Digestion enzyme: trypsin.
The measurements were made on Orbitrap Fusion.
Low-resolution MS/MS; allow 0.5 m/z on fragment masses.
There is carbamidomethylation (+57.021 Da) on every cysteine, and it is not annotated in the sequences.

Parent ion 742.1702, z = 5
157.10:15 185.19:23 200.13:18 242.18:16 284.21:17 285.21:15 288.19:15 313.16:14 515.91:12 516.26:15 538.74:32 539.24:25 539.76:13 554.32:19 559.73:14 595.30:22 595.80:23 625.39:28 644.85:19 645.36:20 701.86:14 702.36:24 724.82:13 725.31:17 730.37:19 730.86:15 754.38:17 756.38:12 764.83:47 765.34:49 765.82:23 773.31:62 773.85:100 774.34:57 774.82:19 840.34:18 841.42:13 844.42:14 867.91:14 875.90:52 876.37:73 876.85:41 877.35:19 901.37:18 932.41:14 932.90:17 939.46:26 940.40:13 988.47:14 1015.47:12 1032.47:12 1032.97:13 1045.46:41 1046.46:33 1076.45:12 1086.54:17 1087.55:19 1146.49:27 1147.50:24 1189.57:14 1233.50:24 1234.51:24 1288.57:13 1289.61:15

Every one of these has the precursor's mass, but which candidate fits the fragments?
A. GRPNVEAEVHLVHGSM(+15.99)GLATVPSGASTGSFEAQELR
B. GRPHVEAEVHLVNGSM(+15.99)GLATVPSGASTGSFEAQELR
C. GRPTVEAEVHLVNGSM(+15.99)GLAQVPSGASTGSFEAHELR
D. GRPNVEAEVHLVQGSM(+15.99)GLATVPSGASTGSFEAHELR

Choice C, GRPTVEAEVHLVNGSM(+15.99)GLAQVPSGASTGSFEAHELR. The number of matched b and y ions is 7 for A, 9 for B, 31 for C and 15 for D.

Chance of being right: 0.99
Ion assignments: 288.19 is y(2); 554.32 is y(4); 625.39 is y(5); 313.16 is y(5)++; 754.38 is y(6); 901.37 is y(7); 988.47 is y(8); 1045.46 is y(9); 1146.49 is y(10); 1233.50 is y(11); 724.82 is y(14)++; 773.31 is y(15)++; 840.34 is b(8); 939.46 is b(9); 1076.45 is b(10); 538.74 is b(10)++; 1189.57 is b(11); 595.30 is b(11)++; 1288.57 is b(12); 644.85 is b(12)++; 701.86 is b(13)++; 730.37 is b(14)++; 876.37 is b(17)++; 932.90 is b(18)++; 1032.47 is b(20)++; 157.10 is y(1)-H2O; 841.42 is b(8) iso1; 940.40 is b(9) iso1; 1046.46 is y(9) iso1; 1147.50 is y(10) iso1